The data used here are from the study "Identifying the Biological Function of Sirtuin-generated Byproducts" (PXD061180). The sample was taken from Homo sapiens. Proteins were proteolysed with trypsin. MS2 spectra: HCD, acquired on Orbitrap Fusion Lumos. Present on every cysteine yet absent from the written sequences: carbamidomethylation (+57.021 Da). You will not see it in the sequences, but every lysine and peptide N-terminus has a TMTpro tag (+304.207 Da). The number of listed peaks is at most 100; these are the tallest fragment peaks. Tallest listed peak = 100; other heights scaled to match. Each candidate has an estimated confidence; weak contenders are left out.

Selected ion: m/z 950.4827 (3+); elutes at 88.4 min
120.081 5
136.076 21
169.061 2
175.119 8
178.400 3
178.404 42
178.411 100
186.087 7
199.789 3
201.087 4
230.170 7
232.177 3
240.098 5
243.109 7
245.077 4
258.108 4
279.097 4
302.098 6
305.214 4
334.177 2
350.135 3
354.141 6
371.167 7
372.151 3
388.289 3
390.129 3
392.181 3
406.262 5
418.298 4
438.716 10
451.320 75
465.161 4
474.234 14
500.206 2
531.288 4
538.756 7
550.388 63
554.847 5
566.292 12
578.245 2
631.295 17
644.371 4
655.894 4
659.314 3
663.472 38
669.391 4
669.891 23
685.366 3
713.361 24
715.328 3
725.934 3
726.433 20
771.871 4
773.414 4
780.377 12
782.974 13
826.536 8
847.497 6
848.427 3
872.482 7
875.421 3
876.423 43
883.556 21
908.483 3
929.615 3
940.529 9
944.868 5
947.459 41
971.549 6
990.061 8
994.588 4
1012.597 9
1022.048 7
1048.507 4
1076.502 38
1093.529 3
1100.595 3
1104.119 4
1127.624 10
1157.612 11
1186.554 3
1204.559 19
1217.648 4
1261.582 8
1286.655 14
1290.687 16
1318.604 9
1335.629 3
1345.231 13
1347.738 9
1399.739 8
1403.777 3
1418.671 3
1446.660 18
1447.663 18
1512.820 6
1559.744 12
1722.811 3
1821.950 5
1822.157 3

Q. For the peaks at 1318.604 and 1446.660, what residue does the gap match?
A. They sit 128.056 apart, and that matches glutamine (Q) (residue mass 128.059).

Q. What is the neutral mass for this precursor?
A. With 1.00728 as the proton mass, (m/z − 1.00728) × 3 = 2848.426 Da.

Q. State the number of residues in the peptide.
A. It contains 19 residues.

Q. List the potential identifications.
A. TCFYAEQGGQIYDEGYLVK 99%

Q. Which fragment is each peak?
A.
120.081	immonium F
136.076	immonium Y
186.087	internal-QG
201.087	internal-AE
240.098	internal-EQ-H2O
243.109	internal-QGG
245.077	internal-DE
258.108	internal-EQ
279.097	internal-YD
302.098	internal-DEG
305.214	whole tag
334.177	internal-GYL
350.135	internal-EGY
371.167	internal-QGGQ
372.151	internal-EQGG
392.181	internal-IYD
406.262	b1
451.320	y1
465.161	internal-YDEG
550.388	y2
566.292	b2
663.472	y3
685.366	a3
713.361	b3
826.536	y4
848.427	a4
876.423	b4
883.556	y5
947.459	b5
994.588	y6-H2O
1012.597	y6
1048.507	a6
1076.502	b6
1127.624	y7
1186.554	b7-H2O
1204.559	b7
1261.582	b8
1290.687	y8
1318.604	b9
1403.777	y9
1418.671	a10
1446.660	b10
1447.663	b10 isotope
1559.744	b11
1722.811	b12

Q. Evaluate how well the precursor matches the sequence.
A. The calculated value is m/z 950.4819, and the resulting error is +0.8 ppm.

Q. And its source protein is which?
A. Alanine--tRNA ligase, cytoplasmic (AARS1, P49588), residues 532 to 550.

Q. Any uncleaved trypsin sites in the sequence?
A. None.

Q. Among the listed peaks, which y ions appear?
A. y1, y2, y3, y4, y5, y6, y7, y8 and y9.